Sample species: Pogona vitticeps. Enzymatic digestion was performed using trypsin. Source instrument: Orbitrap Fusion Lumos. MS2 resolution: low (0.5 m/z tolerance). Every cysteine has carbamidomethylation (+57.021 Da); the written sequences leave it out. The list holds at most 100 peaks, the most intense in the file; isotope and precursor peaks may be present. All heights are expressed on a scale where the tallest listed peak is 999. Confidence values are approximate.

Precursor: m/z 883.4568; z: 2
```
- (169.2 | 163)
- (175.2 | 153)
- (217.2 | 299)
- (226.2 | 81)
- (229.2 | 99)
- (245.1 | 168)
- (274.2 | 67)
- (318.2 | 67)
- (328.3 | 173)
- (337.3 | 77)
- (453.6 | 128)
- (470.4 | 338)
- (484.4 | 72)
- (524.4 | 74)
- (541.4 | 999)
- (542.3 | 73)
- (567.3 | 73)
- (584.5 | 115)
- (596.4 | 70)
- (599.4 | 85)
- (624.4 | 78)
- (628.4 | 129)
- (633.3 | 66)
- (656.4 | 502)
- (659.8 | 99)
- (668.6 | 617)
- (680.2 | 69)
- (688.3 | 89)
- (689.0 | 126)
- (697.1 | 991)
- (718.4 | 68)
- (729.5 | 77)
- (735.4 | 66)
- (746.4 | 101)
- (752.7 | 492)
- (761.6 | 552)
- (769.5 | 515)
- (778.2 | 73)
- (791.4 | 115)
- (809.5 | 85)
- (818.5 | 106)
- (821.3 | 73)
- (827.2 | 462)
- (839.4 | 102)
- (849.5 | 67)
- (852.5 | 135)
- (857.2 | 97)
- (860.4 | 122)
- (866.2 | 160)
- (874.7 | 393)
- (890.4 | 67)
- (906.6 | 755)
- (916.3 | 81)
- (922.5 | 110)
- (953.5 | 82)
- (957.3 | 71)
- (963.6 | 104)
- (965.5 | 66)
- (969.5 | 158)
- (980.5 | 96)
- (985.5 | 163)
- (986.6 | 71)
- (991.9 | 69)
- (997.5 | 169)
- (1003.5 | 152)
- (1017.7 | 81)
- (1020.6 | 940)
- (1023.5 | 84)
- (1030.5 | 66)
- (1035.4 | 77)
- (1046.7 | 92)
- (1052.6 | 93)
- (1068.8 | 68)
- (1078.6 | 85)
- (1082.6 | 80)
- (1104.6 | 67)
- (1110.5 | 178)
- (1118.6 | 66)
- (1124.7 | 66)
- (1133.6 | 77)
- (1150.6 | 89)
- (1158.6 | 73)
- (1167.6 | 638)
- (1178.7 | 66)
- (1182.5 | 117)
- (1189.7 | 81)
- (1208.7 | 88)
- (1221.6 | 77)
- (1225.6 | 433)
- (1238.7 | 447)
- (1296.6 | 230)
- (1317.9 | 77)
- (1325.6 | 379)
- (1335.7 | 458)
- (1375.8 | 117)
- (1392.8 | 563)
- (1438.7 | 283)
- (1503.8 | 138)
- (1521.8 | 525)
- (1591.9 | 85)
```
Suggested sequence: IMEGPAFNHLDAPVVR
Confidence in the match: 99%
Also possible: none close
Mods: none
Elemental formula: C79H124N22O22S
Monoisotopic mass: 1764.8981 Da
Error: +0.5 ppm
Matched intensity: 66%
Bonds covered: 14 of 15
Protein's organism: Pogona vitticeps
Peak labels: 175.2 is y1 | 217.2 is a2 | 245.1 is b2 | 274.2 is y2 | 470.4 is y4 | 524.4 is y5-NH3 | 541.4 is y5 | 542.3 is y5+i | 584.5 is y10^2 | 599.4 is b6 | 656.4 is y6 | 668.6 is y12^2 | 697.1 is y13^2 | 718.4 is a7 | 746.4 is b7 | 761.6 is y14^2 | 769.5 is y7 | 827.2 is y15^2 | 860.4 is b8 | 874.7 is p-H2O^2 | 906.6 is y8 | 969.5 is a9 | 980.5 is b9-NH3 | 997.5 is b9 | 1020.6 is y9 | 1082.6 is a10 | 1110.5 is b10 | 1150.6 is y10-NH3 | 1167.6 is y10 | 1221.6 is y11-NH3 | 1225.6 is b11 | 1238.7 is y11 | 1296.6 is b12 | 1335.7 is y12 | 1392.8 is y13 | 1503.8 is y14-H2O | 1521.8 is y14 | 1591.9 is b15